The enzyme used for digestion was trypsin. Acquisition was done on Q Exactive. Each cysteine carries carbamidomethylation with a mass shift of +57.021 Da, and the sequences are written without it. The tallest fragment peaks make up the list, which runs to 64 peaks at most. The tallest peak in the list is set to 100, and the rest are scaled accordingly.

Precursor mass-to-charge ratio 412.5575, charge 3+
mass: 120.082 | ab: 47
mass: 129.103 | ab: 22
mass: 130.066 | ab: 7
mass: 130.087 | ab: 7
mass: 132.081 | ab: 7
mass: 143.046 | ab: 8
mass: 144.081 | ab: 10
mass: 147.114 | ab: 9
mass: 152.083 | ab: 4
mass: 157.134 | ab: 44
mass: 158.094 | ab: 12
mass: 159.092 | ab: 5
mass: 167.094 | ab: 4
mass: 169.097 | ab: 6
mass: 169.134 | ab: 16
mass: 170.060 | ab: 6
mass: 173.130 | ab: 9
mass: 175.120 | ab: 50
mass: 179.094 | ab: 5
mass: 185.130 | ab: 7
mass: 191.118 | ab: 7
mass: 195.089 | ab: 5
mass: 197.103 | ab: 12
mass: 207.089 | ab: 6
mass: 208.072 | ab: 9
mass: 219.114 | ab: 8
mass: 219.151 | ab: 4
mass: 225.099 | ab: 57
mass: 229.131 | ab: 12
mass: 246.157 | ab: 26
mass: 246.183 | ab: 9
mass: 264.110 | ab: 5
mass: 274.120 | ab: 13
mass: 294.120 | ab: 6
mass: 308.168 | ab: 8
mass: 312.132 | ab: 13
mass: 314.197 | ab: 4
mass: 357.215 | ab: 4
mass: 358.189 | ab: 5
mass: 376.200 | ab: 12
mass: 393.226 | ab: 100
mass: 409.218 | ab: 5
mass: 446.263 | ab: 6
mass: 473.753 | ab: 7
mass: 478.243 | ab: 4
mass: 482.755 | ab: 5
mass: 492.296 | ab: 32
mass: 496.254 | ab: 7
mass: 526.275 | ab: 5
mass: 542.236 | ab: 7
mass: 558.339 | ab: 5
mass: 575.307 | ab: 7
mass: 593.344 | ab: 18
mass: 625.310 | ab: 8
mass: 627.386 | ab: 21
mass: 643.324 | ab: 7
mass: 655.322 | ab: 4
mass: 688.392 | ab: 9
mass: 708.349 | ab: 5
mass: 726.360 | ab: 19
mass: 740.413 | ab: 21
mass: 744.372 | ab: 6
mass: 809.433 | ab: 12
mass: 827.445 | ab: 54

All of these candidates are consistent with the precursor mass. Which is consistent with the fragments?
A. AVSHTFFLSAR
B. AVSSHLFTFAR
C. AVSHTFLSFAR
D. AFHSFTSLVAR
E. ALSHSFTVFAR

Best fit: E
Ion types: b and y; matched: 6 for A, 3 for B, 7 for C, 3 for D and 14 for E.

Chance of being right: 0.99
Annotated peaks: 393.23 -> y3; 225.10 -> int. SH; 827.45 -> y7; 175.12 -> y1; 120.08 -> F immonium; 157.13 -> a2; 492.30 -> y4; 246.16 -> y2; 740.41 -> y6; 726.36 -> b7-H2O; 593.34 -> y5; 312.13 -> int. SHS; 229.13 -> y2-NH3; 376.20 -> y3-NH3; 197.10 -> int. SH-CO; 158.09 -> y1-NH3; 809.43 -> y7-H2O; 625.31 -> b6-H2O; 219.11 -> int. FA; 473.75 -> y8-H2O^2; 191.12 -> int. FA-CO; 185.13 -> b2; 496.25 -> b5; 643.32 -> b6; 207.09 -> int. SH-H2O; 294.12 -> int. SHS-H2O; 744.37 -> b7; 409.22 -> b4; 526.28 -> y9^2; 482.76 -> y8^2; 478.24 -> b5-H2O